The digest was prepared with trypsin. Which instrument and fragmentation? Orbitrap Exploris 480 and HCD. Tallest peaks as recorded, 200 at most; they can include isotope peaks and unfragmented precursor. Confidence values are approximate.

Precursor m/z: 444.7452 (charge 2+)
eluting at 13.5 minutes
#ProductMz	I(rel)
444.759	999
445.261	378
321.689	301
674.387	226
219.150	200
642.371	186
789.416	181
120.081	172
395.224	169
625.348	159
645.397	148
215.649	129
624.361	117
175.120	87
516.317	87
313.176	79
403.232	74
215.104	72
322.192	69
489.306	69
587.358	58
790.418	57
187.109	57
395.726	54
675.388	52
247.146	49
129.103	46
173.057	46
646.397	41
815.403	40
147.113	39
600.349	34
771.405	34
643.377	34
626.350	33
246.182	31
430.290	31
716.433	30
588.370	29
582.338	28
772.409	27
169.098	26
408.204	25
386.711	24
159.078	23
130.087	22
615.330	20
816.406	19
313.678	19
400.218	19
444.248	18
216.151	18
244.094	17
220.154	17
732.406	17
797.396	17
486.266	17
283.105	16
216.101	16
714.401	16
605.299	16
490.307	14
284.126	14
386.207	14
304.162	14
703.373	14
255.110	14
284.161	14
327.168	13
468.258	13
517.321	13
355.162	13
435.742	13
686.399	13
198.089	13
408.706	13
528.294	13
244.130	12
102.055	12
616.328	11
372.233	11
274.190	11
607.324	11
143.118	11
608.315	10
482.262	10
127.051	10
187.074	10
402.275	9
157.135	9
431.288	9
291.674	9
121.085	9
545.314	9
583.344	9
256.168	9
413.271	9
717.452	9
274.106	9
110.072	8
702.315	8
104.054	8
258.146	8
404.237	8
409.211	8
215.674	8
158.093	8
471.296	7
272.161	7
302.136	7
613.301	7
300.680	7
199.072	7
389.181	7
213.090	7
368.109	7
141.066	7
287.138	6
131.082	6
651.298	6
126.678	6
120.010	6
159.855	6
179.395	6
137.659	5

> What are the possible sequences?
1. VDSAIVER - 0.99

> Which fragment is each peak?
y1+	175.120
y2+	304.162
y3+	403.232
y4+	516.317
y5+	587.358
y6+	674.387
y7+	789.416
b2+	215.104
b3+	302.136
y1-NH3+	158.093
y2-NH3+	287.138
y3-NH3+	386.207
y7-H2O+	771.405
b3-H2O+	284.126
b4-H2O+	355.162
a2+	187.109
p-H2O++	435.742
int(SAI)	272.161
int(DSA)	274.106
imm. E	102.055
y3+ isotope	404.237
y4+ isotope	517.321
y6+ isotope	675.388
y7-H2O+ isotope	772.409
y7+ isotope	790.418

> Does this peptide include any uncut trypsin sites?
No, none.